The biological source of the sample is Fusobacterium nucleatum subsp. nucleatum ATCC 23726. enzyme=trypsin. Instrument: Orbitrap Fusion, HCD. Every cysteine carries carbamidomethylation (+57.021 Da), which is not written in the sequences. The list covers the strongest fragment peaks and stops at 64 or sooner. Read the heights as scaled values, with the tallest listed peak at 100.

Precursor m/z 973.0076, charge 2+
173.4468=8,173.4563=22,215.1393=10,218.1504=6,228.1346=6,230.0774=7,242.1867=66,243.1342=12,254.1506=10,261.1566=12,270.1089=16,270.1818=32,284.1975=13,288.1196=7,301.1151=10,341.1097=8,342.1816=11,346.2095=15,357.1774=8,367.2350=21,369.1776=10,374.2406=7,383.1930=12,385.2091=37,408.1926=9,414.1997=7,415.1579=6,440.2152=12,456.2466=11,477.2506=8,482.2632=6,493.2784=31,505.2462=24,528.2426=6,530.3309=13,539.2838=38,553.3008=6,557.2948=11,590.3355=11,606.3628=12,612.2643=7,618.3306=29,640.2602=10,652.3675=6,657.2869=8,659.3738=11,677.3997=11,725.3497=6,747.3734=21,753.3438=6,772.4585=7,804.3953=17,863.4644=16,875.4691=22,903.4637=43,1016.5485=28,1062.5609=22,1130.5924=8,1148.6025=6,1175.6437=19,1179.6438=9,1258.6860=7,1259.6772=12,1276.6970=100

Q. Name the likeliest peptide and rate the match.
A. IENDANIIAQGEAIFGAAK
Certainty: very strong

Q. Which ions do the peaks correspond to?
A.
m/z 493.2784: y5
m/z 1062.5609: y11
m/z 1175.6437: y12
m/z 863.4644: y9
m/z 346.2095: y4
m/z 243.1342: b2
m/z 606.3628: y6
m/z 677.3997: y7
m/z 215.1393: a2
m/z 640.2602: b6-NH3
m/z 657.2869: b6
m/z 357.1774: b3
m/z 218.1504: y2
m/z 753.3438: b7-NH3

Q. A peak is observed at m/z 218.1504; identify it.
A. The identity of the m/z 218.1504 peak is y2: the last 2 residues (AK), charge 1+.